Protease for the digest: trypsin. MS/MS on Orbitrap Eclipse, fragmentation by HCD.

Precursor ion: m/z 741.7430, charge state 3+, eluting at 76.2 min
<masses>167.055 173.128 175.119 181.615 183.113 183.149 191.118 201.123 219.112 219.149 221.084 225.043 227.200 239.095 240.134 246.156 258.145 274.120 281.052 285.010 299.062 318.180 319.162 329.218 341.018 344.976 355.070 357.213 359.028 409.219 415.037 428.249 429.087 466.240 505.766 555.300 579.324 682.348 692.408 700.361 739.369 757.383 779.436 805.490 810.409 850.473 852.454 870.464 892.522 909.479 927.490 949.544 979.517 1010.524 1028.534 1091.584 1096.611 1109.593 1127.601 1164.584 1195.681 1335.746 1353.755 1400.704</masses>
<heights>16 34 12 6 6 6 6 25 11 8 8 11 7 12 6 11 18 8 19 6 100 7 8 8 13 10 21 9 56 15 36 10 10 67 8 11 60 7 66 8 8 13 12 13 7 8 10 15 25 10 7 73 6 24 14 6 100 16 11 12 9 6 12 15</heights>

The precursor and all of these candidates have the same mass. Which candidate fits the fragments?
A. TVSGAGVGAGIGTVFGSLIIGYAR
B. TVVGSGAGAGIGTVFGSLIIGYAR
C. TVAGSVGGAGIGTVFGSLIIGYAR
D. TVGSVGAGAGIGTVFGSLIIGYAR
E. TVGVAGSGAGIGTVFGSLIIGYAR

Option E. Ion matches (b and y): 19 for A, 20 for B, 19 for C, 20 for D and 22 for E.

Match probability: 99%
Ions assigned: 175.119 (y1+) | 246.156 (y2+) | 409.219 (y3+) | 466.240 (y4+) | 579.324 (y5+) | 692.408 (y6+) | 805.490 (y7+) | 892.522 (y8+) | 949.544 (y9+) | 1096.611 (y10+) | 1195.681 (y11+) | 1353.755 (y13+) | 201.123 (b2+) | 258.145 (b3+) | 357.213 (b4+) | 428.249 (b5+) | 700.361 (b9+) | 757.383 (b10+) | 870.464 (b11+) | 927.490 (b12+) | 1028.534 (b13+) | 1127.601 (b14+) | 1335.746 (y13-H2O+) | 183.113 (b2-H2O+) | 240.134 (b3-H2O+) | 682.348 (b9-H2O+) | 739.369 (b10-H2O+) | 852.454 (b11-H2O+) | 909.479 (b12-H2O+) | 1010.524 (b13-H2O+) | 1109.593 (b14-H2O+) | 1400.704 (b17-H2O+) | 173.128 (a2+) | 329.218 (a4+)